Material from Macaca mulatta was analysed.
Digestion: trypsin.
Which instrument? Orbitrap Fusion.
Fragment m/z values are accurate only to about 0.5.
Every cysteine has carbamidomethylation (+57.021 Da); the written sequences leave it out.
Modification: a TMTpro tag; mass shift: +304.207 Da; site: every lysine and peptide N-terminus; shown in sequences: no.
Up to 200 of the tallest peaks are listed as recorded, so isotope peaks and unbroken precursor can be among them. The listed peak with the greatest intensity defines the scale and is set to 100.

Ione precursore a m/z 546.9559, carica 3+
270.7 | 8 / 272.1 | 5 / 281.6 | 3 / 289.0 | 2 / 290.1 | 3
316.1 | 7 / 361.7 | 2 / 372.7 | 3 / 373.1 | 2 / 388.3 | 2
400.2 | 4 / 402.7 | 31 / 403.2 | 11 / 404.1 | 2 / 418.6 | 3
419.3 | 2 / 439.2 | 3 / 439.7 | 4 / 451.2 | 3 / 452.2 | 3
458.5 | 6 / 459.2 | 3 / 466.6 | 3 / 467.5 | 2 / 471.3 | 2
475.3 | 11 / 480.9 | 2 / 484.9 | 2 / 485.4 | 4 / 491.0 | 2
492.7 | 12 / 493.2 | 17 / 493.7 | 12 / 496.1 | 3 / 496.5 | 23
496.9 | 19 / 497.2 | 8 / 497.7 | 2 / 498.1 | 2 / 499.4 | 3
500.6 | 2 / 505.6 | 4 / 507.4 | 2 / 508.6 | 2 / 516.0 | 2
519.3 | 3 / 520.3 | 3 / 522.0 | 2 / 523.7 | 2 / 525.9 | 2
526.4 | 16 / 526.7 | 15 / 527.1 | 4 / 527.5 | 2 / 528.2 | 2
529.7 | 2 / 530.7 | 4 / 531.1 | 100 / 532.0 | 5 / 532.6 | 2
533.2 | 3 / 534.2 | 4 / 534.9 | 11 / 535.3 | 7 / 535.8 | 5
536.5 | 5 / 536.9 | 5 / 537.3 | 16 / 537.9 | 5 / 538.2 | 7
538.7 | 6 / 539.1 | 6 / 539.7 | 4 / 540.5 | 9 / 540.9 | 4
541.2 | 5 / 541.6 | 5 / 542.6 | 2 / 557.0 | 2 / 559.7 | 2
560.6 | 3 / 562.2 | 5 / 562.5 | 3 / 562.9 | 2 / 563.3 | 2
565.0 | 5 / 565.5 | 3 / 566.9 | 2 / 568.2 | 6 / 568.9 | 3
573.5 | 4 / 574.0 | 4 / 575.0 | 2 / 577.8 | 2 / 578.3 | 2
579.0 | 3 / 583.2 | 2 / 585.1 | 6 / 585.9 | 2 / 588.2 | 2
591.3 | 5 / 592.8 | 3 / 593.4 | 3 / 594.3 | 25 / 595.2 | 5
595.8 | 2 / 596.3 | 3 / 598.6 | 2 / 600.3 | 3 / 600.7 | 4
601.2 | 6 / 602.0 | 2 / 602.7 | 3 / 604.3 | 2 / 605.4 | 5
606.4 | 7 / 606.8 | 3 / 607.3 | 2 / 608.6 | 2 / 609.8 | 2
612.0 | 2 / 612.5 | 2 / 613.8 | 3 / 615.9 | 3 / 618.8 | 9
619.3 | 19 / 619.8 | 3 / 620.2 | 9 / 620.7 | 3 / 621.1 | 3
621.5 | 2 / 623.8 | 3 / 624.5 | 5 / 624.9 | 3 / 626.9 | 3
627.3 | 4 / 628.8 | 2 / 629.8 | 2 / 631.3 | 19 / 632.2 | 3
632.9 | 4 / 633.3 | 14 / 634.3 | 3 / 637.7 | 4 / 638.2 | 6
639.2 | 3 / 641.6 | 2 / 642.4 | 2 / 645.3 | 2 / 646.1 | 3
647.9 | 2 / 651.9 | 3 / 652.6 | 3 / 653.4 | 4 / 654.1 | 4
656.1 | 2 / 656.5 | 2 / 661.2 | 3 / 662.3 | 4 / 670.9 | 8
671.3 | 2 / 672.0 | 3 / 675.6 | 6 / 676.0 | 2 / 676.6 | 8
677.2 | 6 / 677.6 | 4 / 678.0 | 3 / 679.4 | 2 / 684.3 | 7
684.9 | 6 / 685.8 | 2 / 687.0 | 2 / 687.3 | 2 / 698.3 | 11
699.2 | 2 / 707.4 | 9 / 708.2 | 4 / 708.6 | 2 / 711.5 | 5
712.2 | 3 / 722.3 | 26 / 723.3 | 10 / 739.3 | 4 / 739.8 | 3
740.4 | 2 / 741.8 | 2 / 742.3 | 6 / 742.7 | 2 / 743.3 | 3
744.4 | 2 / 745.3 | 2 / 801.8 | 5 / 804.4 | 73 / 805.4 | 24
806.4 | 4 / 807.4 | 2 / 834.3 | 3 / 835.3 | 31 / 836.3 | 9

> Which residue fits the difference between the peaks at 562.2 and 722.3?
The match is cysteine (C) with carbamidomethylation: gap 160.1, residue mass 160.0.

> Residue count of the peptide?
It has 11 residues.

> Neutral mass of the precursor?
The m/z less the proton mass (1.00728), all multiplied by 3, is 1637.846 Da.

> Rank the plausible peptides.
PCCLPLGHQPR
Estimated probability: 99%
Also possible: none close

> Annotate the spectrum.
{"272.1": "y2", "400.2": "y3", "402.7": "y7^2+", "537.3": "y4", "562.2": "b2", "594.3": "y5", "595.2": "y5 M+1", "619.3": "y10^2+", "707.4": "y6", "722.3": "b3", "723.3": "b3 M+1", "804.4": "y7", "805.4": "y7 M+1", "835.3": "b4", "836.3": "b4 M+1"}

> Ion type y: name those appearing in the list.
y2, y3, y4, y5, y6, y7 and y10.

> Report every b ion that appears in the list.
b2, b3 and b4.

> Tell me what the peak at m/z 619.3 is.
The peak at m/z 619.3 is assigned to y10^2+, which represents the last 10 residues (CCLPLGHQPR), charge 2+.

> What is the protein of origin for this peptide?
Beta-defensin (EGK_18672, G7N0G6), residues 64 to 74 (other genes whose proteins hold it: 1).